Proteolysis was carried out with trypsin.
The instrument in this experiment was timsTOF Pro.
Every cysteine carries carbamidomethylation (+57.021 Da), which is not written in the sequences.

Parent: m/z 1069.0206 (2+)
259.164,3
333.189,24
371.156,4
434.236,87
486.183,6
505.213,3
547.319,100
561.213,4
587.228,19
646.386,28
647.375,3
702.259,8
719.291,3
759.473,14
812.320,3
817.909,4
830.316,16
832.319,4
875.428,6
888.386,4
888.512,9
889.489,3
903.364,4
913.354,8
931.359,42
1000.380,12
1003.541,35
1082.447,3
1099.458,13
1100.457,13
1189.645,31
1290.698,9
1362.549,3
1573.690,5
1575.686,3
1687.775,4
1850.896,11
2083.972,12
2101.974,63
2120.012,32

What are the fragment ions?
y3+ +GTR 333.189; y4+ +T 434.236; y5+ +I 547.319; y6+ +V 646.386; y7+ +L 759.473; y8+ +E 888.512; y9+ +D 1003.541; y11+ +SV 1189.645; y12+ +T 1290.698; y15++ +TDQ 817.909; y16++ +D 875.428; y17+ +T 1850.896; b7+ 719.291; b4-NH3+ 371.156; b5-NH3+ 486.183; b6-NH3+ 587.228; b7-NH3+ 702.259; b8-NH3+ 830.316; b9-NH3+ 931.359; b15-NH3+ 1573.690

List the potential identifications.
1) QSATDTDQTSVDELVITGTR, 99%

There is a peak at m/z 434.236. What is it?
m/z 434.236 is assigned as y4+, that is, the last 4 residues (TGTR), charge 1+.

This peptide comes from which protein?
TonB-dependent outer membrane receptor (CCNA_01738, A0A0H3C848), residues 23 to 42.

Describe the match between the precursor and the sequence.
The theoretical m/z is 1069.0164, which gives an error of +3.9 ppm.